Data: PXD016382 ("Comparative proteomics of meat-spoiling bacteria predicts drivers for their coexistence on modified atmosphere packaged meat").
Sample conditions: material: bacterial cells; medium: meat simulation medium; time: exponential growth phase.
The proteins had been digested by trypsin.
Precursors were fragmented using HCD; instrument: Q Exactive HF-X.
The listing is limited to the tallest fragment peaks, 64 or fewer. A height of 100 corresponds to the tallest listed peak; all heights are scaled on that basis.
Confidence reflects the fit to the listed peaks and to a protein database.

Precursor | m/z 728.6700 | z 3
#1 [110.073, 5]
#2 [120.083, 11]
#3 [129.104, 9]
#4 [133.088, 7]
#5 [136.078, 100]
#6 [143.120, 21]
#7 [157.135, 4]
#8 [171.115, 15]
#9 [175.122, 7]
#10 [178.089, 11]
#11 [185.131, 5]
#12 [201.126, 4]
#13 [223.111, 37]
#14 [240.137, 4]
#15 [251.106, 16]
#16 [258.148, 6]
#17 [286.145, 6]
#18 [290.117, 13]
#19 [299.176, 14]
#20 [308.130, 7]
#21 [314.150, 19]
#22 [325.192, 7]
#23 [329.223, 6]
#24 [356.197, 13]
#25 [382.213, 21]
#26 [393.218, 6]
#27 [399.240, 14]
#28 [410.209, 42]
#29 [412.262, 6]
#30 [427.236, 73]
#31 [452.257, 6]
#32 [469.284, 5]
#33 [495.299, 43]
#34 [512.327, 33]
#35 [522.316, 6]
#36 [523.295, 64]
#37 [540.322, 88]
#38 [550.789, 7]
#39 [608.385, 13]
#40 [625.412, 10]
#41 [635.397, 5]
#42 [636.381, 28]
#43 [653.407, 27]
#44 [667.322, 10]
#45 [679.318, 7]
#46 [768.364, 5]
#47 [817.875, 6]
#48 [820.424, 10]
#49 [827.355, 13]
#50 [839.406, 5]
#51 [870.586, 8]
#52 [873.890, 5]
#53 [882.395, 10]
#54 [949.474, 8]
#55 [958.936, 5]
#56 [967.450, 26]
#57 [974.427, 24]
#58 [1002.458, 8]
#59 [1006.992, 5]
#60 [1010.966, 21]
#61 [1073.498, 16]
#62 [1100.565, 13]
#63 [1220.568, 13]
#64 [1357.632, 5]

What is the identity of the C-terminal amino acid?
Arginine, written R.

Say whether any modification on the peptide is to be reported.
Reportable modification: yes; carbamidomethylation on C12.

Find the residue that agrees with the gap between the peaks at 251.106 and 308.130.
Measured gap 57.024 versus residue mass 57.021: a match to glycine (G).

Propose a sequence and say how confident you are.
YSGLEYNHFVFC[Carbamidomethyl]SNQYR, 99%

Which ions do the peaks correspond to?
| m/z | ion |
|---|---|
| 136.078 | imm. Y |
| 223.111 | a2 |
| 967.450 | y15^2 |
| 974.427 | y7 |
| 1010.966 | y16^2 |
| 251.106 | b2 |
| 1073.498 | y8 |
| 1220.568 | y9 |
| 290.117 | b3-H2O |
| 120.083 | imm. F |
| 667.322 | y5 |
| 882.395 | y13^2 |
| 1002.458 | y16-NH3^2 |
| 175.122 | y1 |
| 308.130 | b3 |
| 679.318 | b11^2 |
| 258.148 | int. SGL |
| 817.875 | y12^2 |
| 110.073 | imm. H |
| 1357.632 | b11 |
| 958.936 | y15-NH3^2 |
| 873.890 | y13-NH3^2 |
| 240.137 | int. SGL-H2O |

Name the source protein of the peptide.
DUF871 domain-containing protein (CKN69_07580, A0A7Z8G538, Carnobacterium divergens), residues 153 to 169; the same sequence is also encoded elsewhere (other genes: 1).